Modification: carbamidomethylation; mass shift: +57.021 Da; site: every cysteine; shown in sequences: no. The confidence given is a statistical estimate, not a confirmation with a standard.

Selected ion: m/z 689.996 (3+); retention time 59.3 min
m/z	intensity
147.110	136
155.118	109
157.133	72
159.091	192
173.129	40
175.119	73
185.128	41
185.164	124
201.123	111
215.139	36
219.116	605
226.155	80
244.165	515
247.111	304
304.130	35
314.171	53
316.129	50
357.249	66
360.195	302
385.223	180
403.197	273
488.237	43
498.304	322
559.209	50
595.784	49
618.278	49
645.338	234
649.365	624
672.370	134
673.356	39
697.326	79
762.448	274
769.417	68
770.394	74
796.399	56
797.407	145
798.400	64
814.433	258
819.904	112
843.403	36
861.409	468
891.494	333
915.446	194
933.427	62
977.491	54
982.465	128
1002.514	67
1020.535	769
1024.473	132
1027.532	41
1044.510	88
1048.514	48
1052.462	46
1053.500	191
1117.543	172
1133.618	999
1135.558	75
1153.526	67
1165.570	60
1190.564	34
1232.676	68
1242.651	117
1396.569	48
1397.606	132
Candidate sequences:
* RIDIM(+15.99)TDYENEWEIPK (prob. 0.99)
Modifications: oxidation on M5 | Calculated mass: 2066.9619 Da | Bond coverage: 10 of 15 | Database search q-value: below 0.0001 | From protein: Multicopper oxidase (SMACR_03042, A0A8S8ZTW7) | Position in protein: 141-156
Ions assigned:
mz,ion
147.110,y1
159.091,imm W
226.155,y2-H2O
244.165,y2
314.171,b5-H2O^2
357.249,y3
385.223,b3
498.304,b4
645.338,b5
672.370,y5
843.403,b7-H2O
861.409,b7
915.446,y7
1024.473,b8
1044.510,y8
1153.526,b9
Looks chimeric with: M(+15.99)VIEEIPYTLR/2 at m/z 690.37, with y1 175.119, b2 247.111, b3 360.195, b5 618.278, y5 649.365, y6 762.448, y7 891.494, y8 1020.535, y9 1133.618

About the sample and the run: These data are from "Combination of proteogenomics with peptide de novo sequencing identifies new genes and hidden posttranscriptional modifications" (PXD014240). Sample origin: Sordaria macrospora. Enzyme: trypsin.